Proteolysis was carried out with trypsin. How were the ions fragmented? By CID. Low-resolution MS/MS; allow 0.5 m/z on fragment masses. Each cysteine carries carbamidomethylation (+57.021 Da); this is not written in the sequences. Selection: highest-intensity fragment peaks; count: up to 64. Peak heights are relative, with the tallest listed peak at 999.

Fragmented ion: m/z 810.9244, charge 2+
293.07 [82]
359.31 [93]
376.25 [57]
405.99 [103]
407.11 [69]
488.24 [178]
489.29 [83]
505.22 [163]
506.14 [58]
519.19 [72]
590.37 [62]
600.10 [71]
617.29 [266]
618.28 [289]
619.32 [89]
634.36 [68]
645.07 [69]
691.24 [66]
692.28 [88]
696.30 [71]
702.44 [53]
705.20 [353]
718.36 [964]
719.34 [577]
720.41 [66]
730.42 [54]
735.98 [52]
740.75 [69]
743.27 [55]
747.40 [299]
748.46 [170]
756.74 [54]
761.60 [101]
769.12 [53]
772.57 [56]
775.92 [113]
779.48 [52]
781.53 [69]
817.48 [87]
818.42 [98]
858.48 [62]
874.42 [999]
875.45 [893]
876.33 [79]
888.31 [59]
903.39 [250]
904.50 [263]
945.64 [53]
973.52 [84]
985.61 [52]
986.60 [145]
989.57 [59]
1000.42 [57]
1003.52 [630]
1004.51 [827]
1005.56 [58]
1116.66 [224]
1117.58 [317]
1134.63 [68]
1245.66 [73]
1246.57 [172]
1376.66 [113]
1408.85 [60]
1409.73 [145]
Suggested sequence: unidentified
Neutral mass: 1619.834 Da